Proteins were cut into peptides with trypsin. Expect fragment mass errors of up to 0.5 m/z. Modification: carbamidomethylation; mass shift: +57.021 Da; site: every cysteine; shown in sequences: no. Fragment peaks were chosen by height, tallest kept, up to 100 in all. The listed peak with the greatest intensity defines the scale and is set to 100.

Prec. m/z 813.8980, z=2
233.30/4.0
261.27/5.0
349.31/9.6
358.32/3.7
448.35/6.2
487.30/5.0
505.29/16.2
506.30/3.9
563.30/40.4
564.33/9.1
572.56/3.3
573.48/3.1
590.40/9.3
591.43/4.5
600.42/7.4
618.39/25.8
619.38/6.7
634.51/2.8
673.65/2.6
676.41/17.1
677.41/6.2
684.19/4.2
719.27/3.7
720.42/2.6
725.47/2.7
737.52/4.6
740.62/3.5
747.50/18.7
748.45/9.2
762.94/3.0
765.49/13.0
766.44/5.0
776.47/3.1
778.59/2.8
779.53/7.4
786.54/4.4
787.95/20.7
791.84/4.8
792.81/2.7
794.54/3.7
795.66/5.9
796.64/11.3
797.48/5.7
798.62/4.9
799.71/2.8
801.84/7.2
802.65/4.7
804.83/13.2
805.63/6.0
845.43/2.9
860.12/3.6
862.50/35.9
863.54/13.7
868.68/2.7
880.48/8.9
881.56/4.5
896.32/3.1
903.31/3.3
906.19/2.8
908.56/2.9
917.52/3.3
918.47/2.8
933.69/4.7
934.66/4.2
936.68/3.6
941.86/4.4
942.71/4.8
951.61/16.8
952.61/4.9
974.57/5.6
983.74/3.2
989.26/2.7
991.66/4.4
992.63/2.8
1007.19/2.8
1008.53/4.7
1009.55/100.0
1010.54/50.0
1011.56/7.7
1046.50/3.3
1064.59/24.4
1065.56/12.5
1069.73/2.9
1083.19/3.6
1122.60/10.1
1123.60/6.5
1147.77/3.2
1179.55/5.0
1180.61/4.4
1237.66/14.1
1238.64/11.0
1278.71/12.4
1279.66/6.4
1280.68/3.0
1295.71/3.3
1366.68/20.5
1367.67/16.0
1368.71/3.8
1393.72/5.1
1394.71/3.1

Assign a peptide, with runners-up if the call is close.
FIEDIFDAIDVDSK
P(correct): 99%

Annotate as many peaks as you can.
[(233.30, "a2"), (261.27, "b2"), (349.31, "y3"), (448.35, "y4"), (487.30, "b4-H2O"), (505.29, "b4"), (506.30, "b4 13C"), (563.30, "y5"), (564.33, "y5 13C"), (590.40, "a5"), (600.42, "b5-H2O"), (618.39, "b5"), (676.41, "y6"), (677.41, "y6 13C"), (737.52, "a6"), (747.50, "y7"), (748.45, "y7 13C"), (765.49, "b6"), (766.44, "b6 13C"), (804.83, "p-H2O^2"), (845.43, "y8-NH3"), (862.50, "y8"), (863.54, "y8 13C"), (880.48, "b7"), (881.56, "b7 13C"), (951.61, "b8"), (952.61, "b8 13C"), (1009.55, "y9"), (1010.54, "y9 13C"), (1046.50, "b9-H2O"), (1064.59, "b9"), (1065.56, "b9 13C"), (1122.60, "y10"), (1123.60, "y10 13C"), (1179.55, "b10"), (1180.61, "b10 13C"), (1237.66, "y11"), (1238.64, "y11 13C"), (1278.71, "b11"), (1279.66, "b11 13C"), (1366.68, "y12"), (1367.67, "y12 13C"), (1393.72, "b12"), (1394.71, "b12 13C")]